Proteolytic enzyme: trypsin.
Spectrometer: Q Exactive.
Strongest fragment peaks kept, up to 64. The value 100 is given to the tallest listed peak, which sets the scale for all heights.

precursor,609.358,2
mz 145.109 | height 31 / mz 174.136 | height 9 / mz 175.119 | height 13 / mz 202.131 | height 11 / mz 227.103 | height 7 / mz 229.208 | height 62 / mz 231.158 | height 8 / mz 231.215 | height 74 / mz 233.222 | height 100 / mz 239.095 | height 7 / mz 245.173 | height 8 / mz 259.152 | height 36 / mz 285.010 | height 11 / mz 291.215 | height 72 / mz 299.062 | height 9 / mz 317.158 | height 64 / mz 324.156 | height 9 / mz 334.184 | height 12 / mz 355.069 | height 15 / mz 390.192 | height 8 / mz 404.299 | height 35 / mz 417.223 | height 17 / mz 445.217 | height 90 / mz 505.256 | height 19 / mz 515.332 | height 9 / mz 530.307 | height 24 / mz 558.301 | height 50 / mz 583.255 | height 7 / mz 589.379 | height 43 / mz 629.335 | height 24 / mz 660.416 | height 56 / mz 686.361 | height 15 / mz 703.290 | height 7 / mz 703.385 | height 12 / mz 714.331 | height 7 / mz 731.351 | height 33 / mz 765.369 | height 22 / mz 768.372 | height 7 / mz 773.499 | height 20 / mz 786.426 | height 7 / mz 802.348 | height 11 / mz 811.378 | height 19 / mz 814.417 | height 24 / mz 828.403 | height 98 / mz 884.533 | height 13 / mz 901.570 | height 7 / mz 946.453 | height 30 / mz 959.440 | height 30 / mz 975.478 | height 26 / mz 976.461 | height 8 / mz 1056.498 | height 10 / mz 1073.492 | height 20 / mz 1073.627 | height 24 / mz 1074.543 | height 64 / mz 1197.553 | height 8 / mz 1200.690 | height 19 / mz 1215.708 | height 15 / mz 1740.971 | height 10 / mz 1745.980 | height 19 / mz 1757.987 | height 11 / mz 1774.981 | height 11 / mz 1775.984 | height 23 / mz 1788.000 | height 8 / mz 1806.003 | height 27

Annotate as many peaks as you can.
445.217 is b3, 291.215 is y1, 317.158 is b2, 660.416 is y5, 558.301 is b4, 589.379 is y4, 404.299 is y2, 145.109 is intact tag, 629.335 is b5, 814.417 is b7, 530.307 is a4, 773.499 is y6, 417.223 is a3, 686.361 is b6, 884.533 is y7-NH3, 202.131 is b1, 174.136 is a1, 515.332 is y3-NH3, 786.426 is a7

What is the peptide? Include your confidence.
  (+144.10)-GDQLAGQIK(+144.10) (0.99)
Likely co-fragmented peptide: (+144.10)-NMPPEMQAR (2+), giving 175.119 is y1, 390.192 is b2, 505.256 is y4, 731.351 is y6, 828.403 is y7, 959.440 is y8